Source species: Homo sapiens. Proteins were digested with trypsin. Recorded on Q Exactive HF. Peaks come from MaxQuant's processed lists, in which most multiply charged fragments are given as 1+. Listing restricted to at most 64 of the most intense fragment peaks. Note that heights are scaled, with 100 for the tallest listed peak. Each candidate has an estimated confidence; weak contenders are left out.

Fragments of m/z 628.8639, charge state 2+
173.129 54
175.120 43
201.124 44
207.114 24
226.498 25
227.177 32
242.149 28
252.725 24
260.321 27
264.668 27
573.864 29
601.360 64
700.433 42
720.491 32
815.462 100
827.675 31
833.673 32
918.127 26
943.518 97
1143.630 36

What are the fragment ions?
y1+ +R 175.120
y5+ 601.360
y6+ +V 700.433
y7+ +D 815.462
y8+ +Q 943.518
y10+ +SL 1143.630
b2+ +LS 201.124
a2+ 173.129
internal LQ 242.149

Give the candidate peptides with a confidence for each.
#1 LSLQDVAELIR [0.99]

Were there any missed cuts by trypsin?
No, none.

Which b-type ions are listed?
b2.

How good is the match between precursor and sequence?
The theoretical value, m/z 628.8641, yields a relative error of -0.3 ppm.